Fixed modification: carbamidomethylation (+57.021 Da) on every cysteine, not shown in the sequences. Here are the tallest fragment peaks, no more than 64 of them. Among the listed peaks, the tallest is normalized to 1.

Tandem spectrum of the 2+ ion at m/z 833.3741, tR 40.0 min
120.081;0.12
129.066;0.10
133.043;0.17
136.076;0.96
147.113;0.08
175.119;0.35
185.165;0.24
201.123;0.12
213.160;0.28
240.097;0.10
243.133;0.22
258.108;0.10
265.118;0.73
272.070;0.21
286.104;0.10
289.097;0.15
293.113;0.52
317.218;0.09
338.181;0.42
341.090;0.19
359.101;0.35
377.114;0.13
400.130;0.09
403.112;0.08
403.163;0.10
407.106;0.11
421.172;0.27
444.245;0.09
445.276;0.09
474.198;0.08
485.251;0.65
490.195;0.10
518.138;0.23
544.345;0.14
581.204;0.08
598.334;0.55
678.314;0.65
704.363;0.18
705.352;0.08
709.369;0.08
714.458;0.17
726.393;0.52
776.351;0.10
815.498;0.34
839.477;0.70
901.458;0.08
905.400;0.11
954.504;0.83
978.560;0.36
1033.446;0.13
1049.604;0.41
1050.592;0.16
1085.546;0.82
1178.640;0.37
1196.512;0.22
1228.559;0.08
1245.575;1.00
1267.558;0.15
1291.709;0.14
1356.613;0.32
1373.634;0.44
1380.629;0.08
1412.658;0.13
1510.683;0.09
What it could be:
1. YEQCMDLQLFYR [99%]
Modified residues: only the fixed ones
Molecular formula: C74H108N18O22S2
Calculated monoisotopic mass: 1664.7327 Da
Share of listed intensity explained: 63%
Backbone bonds with an ion: 10 of 11
Protein match: Spectrin alpha chain, non-erythrocytic 1 (SPTAN1, Q13813)
Protein's organism: Homo sapiens
Precursor neutral mass: 1664.734 Da
Labelled peaks:
| m/z | ion |
|---|---|
| 120.081 | F immonium |
| 133.043 | C(cam) immonium |
| 136.076 | Y immonium |
| 175.119 | y1 |
| 240.097 | int. EQ-18 |
| 258.108 | int. EQ |
| 265.118 | a2 |
| 289.097 | int. QC |
| 293.113 | b2 |
| 338.181 | y2 |
| 403.163 | b3-18 |
| 407.106 | int. CMD |
| 421.172 | b3 |
| 485.251 | y3 |
| 581.204 | b4 |
| 598.334 | y4 |
| 678.314 | y10-18^2 |
| 709.369 | y5-17 |
| 726.393 | y5 |
| 839.477 | y6 |
| 954.504 | y7 |
| 1085.546 | y8 |
| 1228.559 | y9-17 |
| 1245.575 | y9 |
| 1356.613 | y10-17 |
| 1373.634 | y10 |

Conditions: Organism of origin: Homo sapiens. Conditions of this sample: run type: fraction series; strain: Hep3B; material: cells; health: hepatocellular carcinoma; method: Q Exactive, data-dependent LC-MS/MS; fraction: fraction 8. Fragmentation used: HCD.